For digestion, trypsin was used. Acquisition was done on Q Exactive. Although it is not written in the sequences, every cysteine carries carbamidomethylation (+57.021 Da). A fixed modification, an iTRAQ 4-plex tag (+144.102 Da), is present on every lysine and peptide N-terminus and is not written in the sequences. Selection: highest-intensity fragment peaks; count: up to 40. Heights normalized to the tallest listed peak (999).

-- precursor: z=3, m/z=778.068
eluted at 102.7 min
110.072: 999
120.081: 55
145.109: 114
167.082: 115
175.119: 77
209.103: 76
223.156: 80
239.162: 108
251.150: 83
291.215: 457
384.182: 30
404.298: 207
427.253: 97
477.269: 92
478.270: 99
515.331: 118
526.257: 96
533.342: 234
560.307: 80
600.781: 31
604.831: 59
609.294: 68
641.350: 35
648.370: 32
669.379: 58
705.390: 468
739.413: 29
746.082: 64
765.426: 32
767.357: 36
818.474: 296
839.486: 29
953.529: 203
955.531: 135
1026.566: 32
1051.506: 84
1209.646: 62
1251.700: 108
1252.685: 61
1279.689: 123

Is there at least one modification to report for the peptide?
Yes, report phosphorylation on S3.

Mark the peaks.
110.07 [Imm-H] | 145.11 [tag ion] | 209.10 [int. AH] | 223.16 [int. HL-CO] | 251.15 [int. HL] | 291.22 [y1] | 384.18 [b5^2] | 404.30 [y2] | 427.25 [b3-H3PO4] | 477.27 [b8-H3PO4^2] | 478.27 [y7^2] | 515.33 [y3-H2O] | 526.26 [b8^2] | 533.34 [y3] | 604.83 [b11-H3PO4^2] | 609.29 [b10-H2O^2] | 641.35 [y11^2] | 648.37 [y4] | 669.38 [b5-H3PO4] | 705.39 [y5] | 765.43 [b14-H3PO4^2] | 767.36 [b5] | 818.47 [y6] | 839.49 [b7-H3PO4] | 953.53 [b8-H3PO4] | 955.53 [y7] | 1026.57 [y8] | 1051.51 [b8] | 1279.69 [b12-H3PO4]

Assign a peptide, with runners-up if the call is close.
1. RGS[Phospho]LELGNPSAAHLGDELK (prob. 99%)

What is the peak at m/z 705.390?
That peak, m/z 705.390, is y5: the last 5 residues (GDELK), charge 1+.

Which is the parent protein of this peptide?
Supervillin (Svil, Q8K4L3), residues 958 to 976.

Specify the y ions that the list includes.
y1, y2, y3, y4, y5, y6, y7, y8 and y11.